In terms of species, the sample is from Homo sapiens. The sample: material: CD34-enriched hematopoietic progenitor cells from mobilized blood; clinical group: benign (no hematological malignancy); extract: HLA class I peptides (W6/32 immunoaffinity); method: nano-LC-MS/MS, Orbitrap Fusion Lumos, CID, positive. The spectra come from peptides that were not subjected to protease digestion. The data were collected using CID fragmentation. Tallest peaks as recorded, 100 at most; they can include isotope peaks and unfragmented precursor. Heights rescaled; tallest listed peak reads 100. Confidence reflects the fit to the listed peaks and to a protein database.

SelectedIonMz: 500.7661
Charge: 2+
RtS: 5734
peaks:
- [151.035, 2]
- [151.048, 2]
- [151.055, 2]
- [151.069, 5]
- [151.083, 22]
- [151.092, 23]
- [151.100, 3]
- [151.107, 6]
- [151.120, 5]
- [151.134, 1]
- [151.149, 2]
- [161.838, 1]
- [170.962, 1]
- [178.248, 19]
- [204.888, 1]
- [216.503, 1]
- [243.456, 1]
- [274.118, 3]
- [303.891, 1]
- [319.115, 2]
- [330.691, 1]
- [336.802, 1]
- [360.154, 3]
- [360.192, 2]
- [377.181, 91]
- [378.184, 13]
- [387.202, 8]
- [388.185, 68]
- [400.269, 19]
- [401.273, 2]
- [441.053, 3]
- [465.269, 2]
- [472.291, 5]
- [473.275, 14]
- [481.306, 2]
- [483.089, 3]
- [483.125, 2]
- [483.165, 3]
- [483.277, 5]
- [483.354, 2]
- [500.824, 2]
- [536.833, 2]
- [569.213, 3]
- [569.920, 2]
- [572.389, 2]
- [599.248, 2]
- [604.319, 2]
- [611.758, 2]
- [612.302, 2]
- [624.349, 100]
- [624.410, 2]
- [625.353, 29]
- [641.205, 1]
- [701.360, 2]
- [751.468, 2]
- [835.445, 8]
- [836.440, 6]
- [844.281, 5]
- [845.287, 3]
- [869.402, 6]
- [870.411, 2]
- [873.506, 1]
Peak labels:
mz,ion
624.349,b6
377.181,y3
625.353,b6 isotope
378.184,y3 isotope
835.445,b8
360.154,y3-NH3
701.360,y7
Candidate: LWGPGLPNF
Match probability: 0.85
Other possibilities: none of these (0.15)
Monoisotopic mass: 999.5178 Da; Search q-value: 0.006; Protein's organism: Homo sapiens; Precursor neutral mass: 999.518 Da; Order taken from the database: L1-W2, G3-L6, P7-N8